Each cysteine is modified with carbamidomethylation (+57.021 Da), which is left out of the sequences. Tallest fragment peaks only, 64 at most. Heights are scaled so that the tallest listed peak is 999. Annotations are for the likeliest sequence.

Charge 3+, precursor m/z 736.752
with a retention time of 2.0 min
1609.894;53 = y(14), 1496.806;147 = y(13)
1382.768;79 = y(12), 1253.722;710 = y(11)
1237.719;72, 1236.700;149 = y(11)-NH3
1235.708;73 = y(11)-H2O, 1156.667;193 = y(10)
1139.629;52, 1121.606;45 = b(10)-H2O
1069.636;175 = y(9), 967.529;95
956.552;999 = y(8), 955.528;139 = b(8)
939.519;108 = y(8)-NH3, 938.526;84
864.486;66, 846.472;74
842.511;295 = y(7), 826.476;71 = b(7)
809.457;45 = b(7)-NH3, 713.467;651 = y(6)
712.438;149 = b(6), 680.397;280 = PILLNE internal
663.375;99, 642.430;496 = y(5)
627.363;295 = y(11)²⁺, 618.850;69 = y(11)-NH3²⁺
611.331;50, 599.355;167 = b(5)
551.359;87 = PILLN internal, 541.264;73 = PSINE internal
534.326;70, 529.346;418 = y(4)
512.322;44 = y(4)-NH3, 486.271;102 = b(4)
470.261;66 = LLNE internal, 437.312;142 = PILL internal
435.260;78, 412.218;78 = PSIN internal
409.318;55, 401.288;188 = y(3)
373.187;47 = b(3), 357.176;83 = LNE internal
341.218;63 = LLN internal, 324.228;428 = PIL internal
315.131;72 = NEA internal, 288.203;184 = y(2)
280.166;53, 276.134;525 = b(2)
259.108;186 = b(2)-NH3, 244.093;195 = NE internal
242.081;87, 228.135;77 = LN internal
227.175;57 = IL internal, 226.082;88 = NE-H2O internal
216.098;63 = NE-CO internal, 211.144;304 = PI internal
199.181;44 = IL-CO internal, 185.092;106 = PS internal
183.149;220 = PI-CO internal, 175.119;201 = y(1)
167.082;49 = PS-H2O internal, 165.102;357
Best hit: FQPILLNEPSINEALQILR
Probability correct: 0.99
Monoisotopic mass: 2207.2314 Da
Bonds covered: 17 of 18
Observed mass: 2207.234 Da

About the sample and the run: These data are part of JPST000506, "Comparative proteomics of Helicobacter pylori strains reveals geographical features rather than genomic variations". The study profiles the whole proteomes of 7 Helicobacter pylori strains by LC-MS/MS. It searches the data against a non-redundant tryptic peptide database built from 52 sequenced H. pylori genomes, so that strains without a sequenced genome can also be analysed. Strains are clustered by proteome profile and compared with genome-based clustering, and phosphorylation sites are identified. The sample: organism: Helicobacter pylori. Digest: trypsin.